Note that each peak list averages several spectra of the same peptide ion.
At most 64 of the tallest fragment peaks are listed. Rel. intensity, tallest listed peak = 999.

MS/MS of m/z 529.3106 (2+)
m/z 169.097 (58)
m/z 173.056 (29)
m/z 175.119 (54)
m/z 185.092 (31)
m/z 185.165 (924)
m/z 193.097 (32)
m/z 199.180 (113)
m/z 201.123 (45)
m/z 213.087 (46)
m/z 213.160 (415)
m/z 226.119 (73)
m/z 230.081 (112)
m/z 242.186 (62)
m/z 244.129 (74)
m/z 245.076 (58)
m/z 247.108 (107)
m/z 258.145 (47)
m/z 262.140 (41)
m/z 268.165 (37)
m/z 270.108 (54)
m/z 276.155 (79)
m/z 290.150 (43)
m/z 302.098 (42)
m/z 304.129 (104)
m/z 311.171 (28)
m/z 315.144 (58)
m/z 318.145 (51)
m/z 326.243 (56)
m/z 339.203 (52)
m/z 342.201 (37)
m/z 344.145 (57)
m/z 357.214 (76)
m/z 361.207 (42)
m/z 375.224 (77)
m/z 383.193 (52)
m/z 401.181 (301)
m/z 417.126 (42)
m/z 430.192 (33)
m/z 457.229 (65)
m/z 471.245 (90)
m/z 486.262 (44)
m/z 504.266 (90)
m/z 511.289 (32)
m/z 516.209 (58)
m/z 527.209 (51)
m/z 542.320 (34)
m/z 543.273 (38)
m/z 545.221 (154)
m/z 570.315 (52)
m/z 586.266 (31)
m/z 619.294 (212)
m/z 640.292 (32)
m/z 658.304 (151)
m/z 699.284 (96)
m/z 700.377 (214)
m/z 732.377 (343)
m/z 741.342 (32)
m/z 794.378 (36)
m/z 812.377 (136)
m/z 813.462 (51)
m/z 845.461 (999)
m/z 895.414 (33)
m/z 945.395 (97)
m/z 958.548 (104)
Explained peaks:
276.155  y2 +EK
375.224  y3 +V
504.266  y4 +E
619.294  y5 +D
732.377  y6 +L
845.461  y7 +L
958.548  y8 +I
213.160  b2 +VI
326.243  b3 +L
258.145  y2-H2O
357.214  y3-H2O
486.262  y4-H2O
185.165  a2
245.076  int DE
342.201  int LLD
344.145  int DEV
457.229  int LDEV
471.245  int LLDE
Rank 1: VILLDEVEK
Confidence: 99%
Theoretical neutral mass: 1056.6067 Da
Bonds covered: 7 of 8
Source protein: Chaperone protein ClpB (clpB, P63284)
Residues: 673-681

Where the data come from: The sample was taken from Escherichia coli. How were the ions fragmented? By HCD.